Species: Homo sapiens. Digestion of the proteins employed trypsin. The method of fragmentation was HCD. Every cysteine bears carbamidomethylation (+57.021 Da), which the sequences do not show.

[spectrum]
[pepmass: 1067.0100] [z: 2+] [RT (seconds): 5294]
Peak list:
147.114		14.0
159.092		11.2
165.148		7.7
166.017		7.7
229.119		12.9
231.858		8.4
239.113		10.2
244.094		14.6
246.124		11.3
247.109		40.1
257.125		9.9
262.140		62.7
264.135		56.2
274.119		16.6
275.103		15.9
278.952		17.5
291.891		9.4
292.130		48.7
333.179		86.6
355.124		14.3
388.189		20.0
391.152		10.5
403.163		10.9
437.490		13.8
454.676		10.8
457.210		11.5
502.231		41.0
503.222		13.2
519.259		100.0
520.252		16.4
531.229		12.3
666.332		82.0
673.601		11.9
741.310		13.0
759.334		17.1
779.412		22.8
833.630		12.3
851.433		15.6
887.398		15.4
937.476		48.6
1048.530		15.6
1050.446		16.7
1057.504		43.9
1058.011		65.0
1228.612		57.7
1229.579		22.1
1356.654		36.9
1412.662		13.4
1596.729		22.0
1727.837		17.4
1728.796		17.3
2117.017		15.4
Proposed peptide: QYLDQQQYQSALFWADK isolated at M+1
Certainty: 0.55
Other candidates: QYLDQ(deam)QQYQSALFWADK (confidence 0.20); QYLDQQ(deam)QYQSALFWADK (confidence 0.10)
Source protein: Cell division cycle protein 16 homolog (CDC16, Q13042)
Residues: 12-28
Precursor neutral mass: 2132.005 Da (M+1 peak)
Ions assigned for the leading candidate:
147.114,y(1)
159.092,immonium W
229.119,int LD
244.094,int DQ
257.125,int QQ
262.140,y(2)
264.135,a(2)
274.119,b(2)-H2O
275.103,b(2)-NH3
292.130,b(2)
333.179,y(3)
388.189,b(3)-NH3
502.231,b(4)-H2O
503.222,b(4)-NH3
519.259,y(4)
666.332,y(5)
759.334,b(6)-NH3
779.412,y(6)
887.398,b(7)-NH3
937.476,y(8)
1048.530,y(9)-NH3
1050.446,b(8)-NH3
1057.504,prec-H2O^2+
1058.011,prec-NH3^2+
1228.612,y(10)
1356.654,y(11)
1596.729,b(13)-NH3